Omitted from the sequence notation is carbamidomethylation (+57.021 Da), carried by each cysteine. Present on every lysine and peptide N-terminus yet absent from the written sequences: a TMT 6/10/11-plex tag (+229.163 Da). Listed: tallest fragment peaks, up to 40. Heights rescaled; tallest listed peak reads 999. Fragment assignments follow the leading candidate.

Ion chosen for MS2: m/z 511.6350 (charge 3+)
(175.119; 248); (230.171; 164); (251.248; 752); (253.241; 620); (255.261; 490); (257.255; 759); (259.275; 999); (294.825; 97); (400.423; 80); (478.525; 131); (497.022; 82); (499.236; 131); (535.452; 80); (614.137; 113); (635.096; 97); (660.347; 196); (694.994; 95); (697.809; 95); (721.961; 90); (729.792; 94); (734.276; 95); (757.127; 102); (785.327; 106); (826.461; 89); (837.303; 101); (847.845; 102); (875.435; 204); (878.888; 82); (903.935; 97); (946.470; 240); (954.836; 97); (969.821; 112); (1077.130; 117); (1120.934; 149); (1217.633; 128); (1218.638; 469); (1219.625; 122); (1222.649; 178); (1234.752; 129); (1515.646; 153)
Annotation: 175.119 y1; 230.171 tag ion; 660.347 y6; 875.435 y8; 946.470 y9
Peptide: KASQAQNTAR (fairly confident, 90%)
Theoretical neutral mass: 1531.8836 Da
Bonds covered: 4 of 9
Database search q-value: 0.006
From protein: Laminin, gamma 1 (MGAL_10B079776, A0A8B6GPC6)
Position in protein: 1526-1535
Precursor neutral mass: 1531.883 Da

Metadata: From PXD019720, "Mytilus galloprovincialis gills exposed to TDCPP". Organism(s): Mytilus galloprovincialis. The sample: run type: fraction series; material: gills; mixed conditions: control, solvent control (acetone) and TDCPP 10 µg/L at 7 and 28 days; extract: high pH reversed-phase peptide fraction; fraction: fraction 7. Protease used: trypsin. The instrument was LTQ Orbitrap Elite.